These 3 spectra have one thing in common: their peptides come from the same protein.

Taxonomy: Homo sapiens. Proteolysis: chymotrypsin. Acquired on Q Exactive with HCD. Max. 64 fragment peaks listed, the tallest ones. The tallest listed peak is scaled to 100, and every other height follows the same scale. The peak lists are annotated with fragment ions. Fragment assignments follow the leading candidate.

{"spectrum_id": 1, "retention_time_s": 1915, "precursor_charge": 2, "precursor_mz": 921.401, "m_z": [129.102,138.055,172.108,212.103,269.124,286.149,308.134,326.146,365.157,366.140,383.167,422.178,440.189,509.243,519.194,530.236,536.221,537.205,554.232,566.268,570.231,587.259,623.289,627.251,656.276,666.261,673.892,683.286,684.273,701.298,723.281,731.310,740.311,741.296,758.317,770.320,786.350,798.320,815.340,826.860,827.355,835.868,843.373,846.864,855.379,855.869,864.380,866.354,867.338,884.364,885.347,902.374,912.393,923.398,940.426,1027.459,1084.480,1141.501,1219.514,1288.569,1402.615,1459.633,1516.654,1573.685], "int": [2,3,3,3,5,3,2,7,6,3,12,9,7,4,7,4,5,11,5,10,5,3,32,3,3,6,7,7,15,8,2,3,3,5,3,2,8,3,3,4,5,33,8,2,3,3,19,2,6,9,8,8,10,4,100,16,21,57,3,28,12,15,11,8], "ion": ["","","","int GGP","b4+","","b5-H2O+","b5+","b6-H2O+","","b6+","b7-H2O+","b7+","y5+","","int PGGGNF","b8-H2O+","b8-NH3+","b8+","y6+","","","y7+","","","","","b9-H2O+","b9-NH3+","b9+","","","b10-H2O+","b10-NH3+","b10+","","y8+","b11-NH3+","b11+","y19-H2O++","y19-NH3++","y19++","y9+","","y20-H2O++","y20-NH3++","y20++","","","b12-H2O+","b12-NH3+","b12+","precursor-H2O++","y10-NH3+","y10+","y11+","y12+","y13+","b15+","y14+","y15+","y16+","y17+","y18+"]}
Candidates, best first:
  GGGPGGGNFGGSPGYGGGRGGY	very high, 99%

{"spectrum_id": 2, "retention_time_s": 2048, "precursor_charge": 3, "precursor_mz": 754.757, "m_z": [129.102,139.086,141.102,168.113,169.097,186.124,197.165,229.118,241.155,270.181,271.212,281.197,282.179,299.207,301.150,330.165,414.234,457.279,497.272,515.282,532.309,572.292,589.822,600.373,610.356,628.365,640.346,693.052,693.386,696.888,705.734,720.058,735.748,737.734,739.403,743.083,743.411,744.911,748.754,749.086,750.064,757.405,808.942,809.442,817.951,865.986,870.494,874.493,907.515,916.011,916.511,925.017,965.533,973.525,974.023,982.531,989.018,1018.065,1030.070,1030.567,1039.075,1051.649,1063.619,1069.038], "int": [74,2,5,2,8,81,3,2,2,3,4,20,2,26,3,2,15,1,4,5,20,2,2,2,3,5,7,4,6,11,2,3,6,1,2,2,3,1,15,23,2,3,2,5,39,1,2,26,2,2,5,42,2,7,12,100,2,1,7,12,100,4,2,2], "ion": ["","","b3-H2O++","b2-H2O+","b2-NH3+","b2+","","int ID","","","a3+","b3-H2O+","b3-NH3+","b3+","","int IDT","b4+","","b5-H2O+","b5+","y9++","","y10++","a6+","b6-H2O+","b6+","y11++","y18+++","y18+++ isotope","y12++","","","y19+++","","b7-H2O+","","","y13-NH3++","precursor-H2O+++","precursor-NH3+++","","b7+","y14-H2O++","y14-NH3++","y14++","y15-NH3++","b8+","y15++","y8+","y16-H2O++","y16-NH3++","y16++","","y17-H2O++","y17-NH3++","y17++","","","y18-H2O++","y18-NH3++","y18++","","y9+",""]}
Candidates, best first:
  GKIDTIEIITDRQSGKKRGF	very high, 99%

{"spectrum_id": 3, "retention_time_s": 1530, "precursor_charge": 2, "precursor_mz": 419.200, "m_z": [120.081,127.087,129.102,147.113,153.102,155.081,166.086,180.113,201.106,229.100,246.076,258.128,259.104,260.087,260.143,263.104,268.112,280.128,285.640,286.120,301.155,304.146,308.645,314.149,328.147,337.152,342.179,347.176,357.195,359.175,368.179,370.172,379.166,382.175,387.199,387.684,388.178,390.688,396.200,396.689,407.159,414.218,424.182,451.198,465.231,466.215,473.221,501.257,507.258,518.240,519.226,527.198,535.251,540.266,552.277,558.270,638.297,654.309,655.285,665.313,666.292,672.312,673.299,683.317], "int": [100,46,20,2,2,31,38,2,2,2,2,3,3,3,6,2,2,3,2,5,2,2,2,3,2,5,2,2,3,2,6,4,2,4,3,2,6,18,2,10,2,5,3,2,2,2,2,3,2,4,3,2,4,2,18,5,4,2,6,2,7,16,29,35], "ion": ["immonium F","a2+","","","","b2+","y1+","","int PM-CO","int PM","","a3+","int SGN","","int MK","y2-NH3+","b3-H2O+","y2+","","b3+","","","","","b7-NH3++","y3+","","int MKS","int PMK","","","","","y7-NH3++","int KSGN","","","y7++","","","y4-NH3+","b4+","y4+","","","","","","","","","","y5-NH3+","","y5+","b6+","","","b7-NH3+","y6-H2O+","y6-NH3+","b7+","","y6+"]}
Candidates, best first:
  GPMKSGNF	very high, 99%

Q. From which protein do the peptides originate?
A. Heterogeneous nuclear ribonucleoproteins A2/B1 (HNRNPA2B1, P22626).

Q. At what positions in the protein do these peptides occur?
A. GKIDTIEIITDRQSGKKRGF (136-155), GGGPGGGNFGGSPGYGGGRGGY (248-269), GPMKSGNF (314-321).

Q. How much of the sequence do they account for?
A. A total of 50 of 353 residues (14%).